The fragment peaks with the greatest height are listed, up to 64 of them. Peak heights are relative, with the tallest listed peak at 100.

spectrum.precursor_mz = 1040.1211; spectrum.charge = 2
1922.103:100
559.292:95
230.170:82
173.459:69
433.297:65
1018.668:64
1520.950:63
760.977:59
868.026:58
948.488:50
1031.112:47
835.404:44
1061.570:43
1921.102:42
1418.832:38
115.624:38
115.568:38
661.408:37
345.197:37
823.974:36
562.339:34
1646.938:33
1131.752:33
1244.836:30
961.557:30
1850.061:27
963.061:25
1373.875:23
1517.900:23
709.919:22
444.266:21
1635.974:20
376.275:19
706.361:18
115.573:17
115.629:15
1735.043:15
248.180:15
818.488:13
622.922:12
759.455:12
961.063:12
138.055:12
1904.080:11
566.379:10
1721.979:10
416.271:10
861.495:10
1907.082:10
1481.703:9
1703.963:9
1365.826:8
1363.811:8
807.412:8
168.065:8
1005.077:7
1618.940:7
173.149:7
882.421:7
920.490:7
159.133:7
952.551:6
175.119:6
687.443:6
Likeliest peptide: (tmt)-DVDFELIK(tmt)VEGK(tmt) (almost certain)
Elemental formula: C87[13C]12H162N17[15N]3O27
Monoisotopic mass: 2078.2232 Da
Mass error: +2.1 ppm
Intensity explained: 68%
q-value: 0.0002
Observed mass: 2078.228 Da
Order not shown by the fragments: none
Labelled peaks:
1922.103:100 [unknown]
559.292:95 [b3]
230.170:82 [cleaved tag]
173.459:69 [unknown]
433.297:65 [y2]
1018.668:64 [y5]
1520.950:63 [y9]
760.977:59 [y9²⁺]
868.026:58 [y11²⁺]
948.488:50 [b6]
1031.112:47 [precursor-H2O²⁺]
835.404:44 [b5]
1061.570:43 [b7]
1921.102:42 [unknown]
1418.832:38 [b8]
115.624:38 [unknown]
115.568:38 [unknown]
661.408:37 [y4]
345.197:37 [b1]
823.974:36 [b10²⁺]
562.339:34 [y3]
1646.938:33 [b10]
1131.752:33 [y6]
1244.836:30 [y7]
961.557:30 [unknown]
1850.061:27 [unknown]
963.061:25 [unknown]
1373.875:23 [y8]
1517.900:23 [b9]
709.919:22 [b8²⁺]
444.266:21 [b2]
1635.974:20 [y10]
376.275:19 [y1]
706.361:18 [b4]
115.573:17 [unknown]
115.629:15 [unknown]
1735.043:15 [y11]
248.180:15 [unknown]
818.488:13 [y10²⁺]
622.922:12 [y7²⁺]
759.455:12 [b9²⁺]
961.063:12 [unknown]
138.055:12 [unknown]
1904.080:11 [unknown]
566.379:10 [y6²⁺]
1721.979:10 [unknown]
416.271:10 [a2]
861.495:10 [unknown]
1907.082:10 [unknown]
1481.703:9 [unknown]
1703.963:9 [b11]
1365.826:8 [unknown]
1363.811:8 [unknown]
807.412:8 [a5]
168.065:8 [unknown]
1005.077:7 [unknown]
1618.940:7 [y10-NH3]
173.149:7 [unknown]
882.421:7 [unknown]
920.490:7 [a6]
159.133:7 [unknown]
952.551:6 [unknown]
175.119:6 [unknown]
687.443:6 [y8²⁺]

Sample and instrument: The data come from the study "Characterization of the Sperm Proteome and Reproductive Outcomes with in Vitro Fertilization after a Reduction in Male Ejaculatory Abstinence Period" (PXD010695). The biological source of the sample is Homo sapiens. Sample conditions: material: sperm from semen; clinical group: normal. Cleaved with trypsin. Spectra were acquired by HCD fragmentation; the instrument was Orbitrap Fusion.